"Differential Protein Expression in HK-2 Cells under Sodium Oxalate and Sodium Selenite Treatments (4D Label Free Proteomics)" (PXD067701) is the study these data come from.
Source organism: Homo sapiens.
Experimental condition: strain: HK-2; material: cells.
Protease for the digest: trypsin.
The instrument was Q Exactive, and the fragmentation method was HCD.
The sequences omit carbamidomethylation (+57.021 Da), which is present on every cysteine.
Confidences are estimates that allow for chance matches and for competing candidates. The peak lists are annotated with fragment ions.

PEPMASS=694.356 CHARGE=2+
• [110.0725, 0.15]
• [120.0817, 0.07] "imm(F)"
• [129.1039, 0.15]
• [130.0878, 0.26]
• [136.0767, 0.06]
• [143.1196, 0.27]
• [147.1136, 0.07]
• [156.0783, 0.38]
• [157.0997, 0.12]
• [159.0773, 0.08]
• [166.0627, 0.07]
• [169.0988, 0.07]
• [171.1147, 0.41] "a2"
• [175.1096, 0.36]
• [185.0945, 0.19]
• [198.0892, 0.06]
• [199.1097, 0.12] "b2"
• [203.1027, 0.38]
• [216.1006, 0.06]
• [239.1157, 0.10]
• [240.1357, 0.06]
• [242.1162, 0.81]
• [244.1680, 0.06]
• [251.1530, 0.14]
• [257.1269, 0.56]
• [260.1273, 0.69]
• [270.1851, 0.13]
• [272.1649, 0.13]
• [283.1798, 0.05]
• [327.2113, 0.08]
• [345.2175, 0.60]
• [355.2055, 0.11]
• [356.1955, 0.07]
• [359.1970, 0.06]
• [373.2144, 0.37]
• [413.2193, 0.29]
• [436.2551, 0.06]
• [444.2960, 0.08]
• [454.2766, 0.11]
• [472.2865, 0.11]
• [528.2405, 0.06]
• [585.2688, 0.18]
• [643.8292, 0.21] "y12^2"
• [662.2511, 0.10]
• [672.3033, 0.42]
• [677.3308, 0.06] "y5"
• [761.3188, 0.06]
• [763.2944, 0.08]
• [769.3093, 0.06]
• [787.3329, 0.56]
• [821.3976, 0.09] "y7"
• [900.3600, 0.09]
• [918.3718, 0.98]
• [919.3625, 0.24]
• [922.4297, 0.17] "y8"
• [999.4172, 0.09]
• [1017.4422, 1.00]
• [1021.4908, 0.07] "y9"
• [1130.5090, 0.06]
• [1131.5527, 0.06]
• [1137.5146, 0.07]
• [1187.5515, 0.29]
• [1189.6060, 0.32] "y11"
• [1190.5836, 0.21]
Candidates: {"TPPAVTGSPEFER": "60%"}
Neutral mass: 1386.697 Da